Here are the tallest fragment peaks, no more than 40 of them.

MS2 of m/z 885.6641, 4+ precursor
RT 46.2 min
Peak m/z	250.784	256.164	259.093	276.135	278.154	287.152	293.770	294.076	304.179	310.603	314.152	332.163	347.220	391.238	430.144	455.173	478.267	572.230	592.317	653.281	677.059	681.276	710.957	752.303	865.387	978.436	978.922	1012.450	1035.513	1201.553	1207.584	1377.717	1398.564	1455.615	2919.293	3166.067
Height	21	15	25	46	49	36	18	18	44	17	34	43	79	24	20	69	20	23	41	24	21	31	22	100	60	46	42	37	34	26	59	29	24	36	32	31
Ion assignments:
  276.135 int FQ
  278.154 y2
  287.152 b2-NH3
  304.179 b2
  314.152 int PSF-H2O
  332.163 int PSF
  391.238 y3
  455.173 b3
  478.267 y4
  592.317 y5
  681.276 b5
  752.303 b6
  865.387 b7
  978.436 y17²⁺
  1012.450 b8
  1207.584 y10
Interpretation: FRC(triox)PEALFQPSFLGMESC(pam)GIHETTFNSIMK
Certainty: about even, 40%

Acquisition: This one is from Homo sapiens. Recorded for this sample: material: primary hepatic stellate cells; treatment: vehicle (PBS); time: 2 h; extract: anti-His tag co-immunoprecipitation. Peptides were produced with trypsin as the protease. Acquisition: HCD on Orbitrap Fusion.